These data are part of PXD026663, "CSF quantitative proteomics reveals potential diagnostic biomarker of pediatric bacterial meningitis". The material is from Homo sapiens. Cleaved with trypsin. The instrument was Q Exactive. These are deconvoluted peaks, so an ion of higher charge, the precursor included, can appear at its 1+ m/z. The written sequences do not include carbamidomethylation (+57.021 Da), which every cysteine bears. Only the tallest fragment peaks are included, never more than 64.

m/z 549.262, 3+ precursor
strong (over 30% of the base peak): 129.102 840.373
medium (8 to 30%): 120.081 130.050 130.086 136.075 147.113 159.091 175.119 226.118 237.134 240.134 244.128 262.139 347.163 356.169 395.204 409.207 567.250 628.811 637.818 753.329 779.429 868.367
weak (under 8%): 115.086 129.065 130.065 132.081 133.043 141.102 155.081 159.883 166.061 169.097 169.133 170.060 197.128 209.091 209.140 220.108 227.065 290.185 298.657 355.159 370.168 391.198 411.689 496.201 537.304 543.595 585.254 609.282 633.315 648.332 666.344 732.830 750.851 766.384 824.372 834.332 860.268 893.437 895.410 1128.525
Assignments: 175.12 [y1]; 395.20 [y3]; 567.25 [y5]; 753.33 [y6]; 824.37 [y7]; 895.41 [y8]; 893.44 [b9]; 136.08 [immonium Y]; 159.09 [immonium W]
Peptide candidates:
1. KHGTETPAAWGDGYR 0.90
PTMs: none
Chemical formula: C72H104N22O23
Theoretical neutral mass: 1644.7645 Da
Bonds covered: 6 of 14
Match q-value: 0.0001
Precursor neutral mass: 1644.764 Da
Order not fixed by the main ion series: K1-P7, G11-D12, G13-Y14